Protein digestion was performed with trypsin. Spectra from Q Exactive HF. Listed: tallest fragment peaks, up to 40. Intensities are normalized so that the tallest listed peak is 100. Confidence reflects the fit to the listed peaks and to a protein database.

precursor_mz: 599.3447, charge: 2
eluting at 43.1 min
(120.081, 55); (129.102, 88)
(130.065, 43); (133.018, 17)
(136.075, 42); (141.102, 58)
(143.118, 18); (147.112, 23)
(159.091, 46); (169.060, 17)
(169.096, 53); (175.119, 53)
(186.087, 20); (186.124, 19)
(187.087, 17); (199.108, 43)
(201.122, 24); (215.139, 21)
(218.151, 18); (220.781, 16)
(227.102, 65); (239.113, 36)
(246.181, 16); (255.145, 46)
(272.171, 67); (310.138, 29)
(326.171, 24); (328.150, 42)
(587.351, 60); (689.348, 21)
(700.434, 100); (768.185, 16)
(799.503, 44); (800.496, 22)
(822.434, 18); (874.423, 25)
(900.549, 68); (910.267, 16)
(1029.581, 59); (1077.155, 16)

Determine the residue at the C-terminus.
Arginine (R).

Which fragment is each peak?
175.119 y(1) | 272.171 y(2) | 587.351 y(5) | 700.434 y(6) | 799.503 y(7) | 900.549 y(8) | 1029.581 y(9) | 169.096 b(2) | 255.145 y(2)-NH3 | 141.102 a(2) | 199.108 int. PE-CO | 201.122 int. TV | 215.139 int. LT | 227.102 int. PE | 310.138 int. PET-H2O | 328.150 int. PET

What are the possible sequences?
{"APETVLTTLPR": "near certain, 99%"}

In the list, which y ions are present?
y1, y2, y5, y6, y7, y8 and y9.

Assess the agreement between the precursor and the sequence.
From the calculated m/z, 599.3455, an error of -1.4 ppm follows.